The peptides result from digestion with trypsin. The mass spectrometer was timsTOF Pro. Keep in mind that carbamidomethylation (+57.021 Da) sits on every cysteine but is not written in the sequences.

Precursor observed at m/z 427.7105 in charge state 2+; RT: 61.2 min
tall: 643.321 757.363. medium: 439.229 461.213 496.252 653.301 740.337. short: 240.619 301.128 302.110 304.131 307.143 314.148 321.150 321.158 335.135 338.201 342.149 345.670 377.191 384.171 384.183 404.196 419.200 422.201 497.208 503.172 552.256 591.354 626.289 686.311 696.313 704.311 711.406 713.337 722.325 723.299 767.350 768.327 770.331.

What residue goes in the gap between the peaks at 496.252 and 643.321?
A residue mass of 147.068, that of phenylalanine (F), matches the observed gap of 147.069.

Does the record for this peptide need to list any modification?
No.

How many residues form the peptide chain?
7 residues.

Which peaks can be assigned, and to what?
y(3) 439.229 | y(4) 496.252 | y(5) 643.321 | y(6) 757.363 | y(2)-NH3 321.158 | y(3)-NH3 422.201 | y(5)-NH3 626.289 | y(6)-NH3 740.337 | b(3)-NH3 342.149 | precursor-NH3++ 419.200

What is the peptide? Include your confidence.
PNFGTYR
Probability correct: 99%